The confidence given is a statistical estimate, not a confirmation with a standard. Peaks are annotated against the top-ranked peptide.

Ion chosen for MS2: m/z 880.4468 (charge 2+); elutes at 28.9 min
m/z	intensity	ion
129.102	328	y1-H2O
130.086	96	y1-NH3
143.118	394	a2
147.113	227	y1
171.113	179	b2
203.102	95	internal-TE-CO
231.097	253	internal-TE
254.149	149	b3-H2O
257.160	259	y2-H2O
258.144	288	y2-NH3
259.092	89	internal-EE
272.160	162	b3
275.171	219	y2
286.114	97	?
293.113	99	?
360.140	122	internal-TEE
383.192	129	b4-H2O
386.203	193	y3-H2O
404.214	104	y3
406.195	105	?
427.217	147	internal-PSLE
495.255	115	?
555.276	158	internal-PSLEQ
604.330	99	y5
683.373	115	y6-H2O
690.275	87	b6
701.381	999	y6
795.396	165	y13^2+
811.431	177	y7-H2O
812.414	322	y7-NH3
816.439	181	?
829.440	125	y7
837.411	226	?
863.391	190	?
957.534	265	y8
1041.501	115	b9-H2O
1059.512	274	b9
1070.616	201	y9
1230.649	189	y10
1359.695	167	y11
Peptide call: GITEEC[Carbamidomethyl]LKQPSLEQK
Certainty: firm
Modifications: carbamidomethylation on C6
Formula: C74H126N20O27S
Error: -1.8 ppm
Backbone bonds with an ion: 12 of 14
Source protein: Apoptotic chromatin condensation inducer in the nucleus (ACIN1, Q9UKV3)
Residues: 541-555
Protein's organism: Homo sapiens

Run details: In terms of species, the sample is from Homo sapiens. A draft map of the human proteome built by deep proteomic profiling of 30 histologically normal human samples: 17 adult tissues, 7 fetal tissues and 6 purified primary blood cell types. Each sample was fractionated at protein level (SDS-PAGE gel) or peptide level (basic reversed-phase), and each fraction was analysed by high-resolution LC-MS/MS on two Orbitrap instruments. Recorded for this sample: clinical group: histologically normal; time: fetal; material: testis; extract: basic reversed-phase peptide fractionation; method: basic reversed-phase fractionation, LTQ Orbitrap Elite; fraction: 26. Proteolytic enzyme: trypsin. Peptide fragmentation: HCD.